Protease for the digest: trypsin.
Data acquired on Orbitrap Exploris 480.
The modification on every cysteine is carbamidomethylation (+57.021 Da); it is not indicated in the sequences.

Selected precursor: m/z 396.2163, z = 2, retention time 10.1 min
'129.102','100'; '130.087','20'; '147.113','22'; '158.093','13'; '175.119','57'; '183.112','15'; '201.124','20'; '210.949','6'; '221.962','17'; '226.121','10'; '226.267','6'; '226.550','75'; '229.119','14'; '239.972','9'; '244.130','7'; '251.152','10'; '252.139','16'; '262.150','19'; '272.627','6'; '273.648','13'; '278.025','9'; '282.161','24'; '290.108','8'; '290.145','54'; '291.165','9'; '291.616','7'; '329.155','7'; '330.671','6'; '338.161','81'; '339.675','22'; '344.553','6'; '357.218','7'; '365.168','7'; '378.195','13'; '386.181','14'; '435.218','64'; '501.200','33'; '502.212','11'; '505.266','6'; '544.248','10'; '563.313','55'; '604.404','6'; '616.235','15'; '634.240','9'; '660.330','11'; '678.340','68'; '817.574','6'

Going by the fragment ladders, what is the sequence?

The precursor m/z of 396.2163 at charge 2+ translates to a neutral mass of 790.418 Da.

y ions, from the C-terminus, starting at water plus a proton (19.018):
y1 147.113: +128.095 = K
y3 291.165: +144.052 = possibly G + S
y4 378.195: +87.030 = S
y5 435.218: +57.023 = G
y6 563.313: +128.095 = K
y7 678.340: +115.027 = D
From the final y ion to the whole peptide (MH+): 113.09 = L/I

The b ladder begins at 1.007 (a proton) and is read from the N-terminus:
b2 229.119: +228.112 = possibly D + L/I, or E + V, or M + P
b3 357.218: +128.099 = K

What the steps support is LDKGS(144.052 Da)K; they leave the rest open. Leu and Ile weigh the same, so both are written L.

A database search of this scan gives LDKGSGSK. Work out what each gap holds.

GS accounts for the 144.052 gap (calc. 144.053).
Total: 790.418 Da calculated, 790.418 Da from the precursor.

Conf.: 99%
Ions assigned:
m/z 147.11: y1 +K
m/z 291.17: y3 +GS
m/z 378.20: y4 +S
m/z 435.22: y5 +G
m/z 563.31: y6 +K
m/z 282.16: y6^2
m/z 678.34: y7 +D
m/z 339.68: y7^2
m/z 229.12: b2 +LD
m/z 357.22: b3 +K
m/z 129.10: y1-18
m/z 130.09: y1-17
m/z 273.65: y6-17^2
m/z 660.33: y7-18
m/z 330.67: y7-18^2
m/z 201.12: a2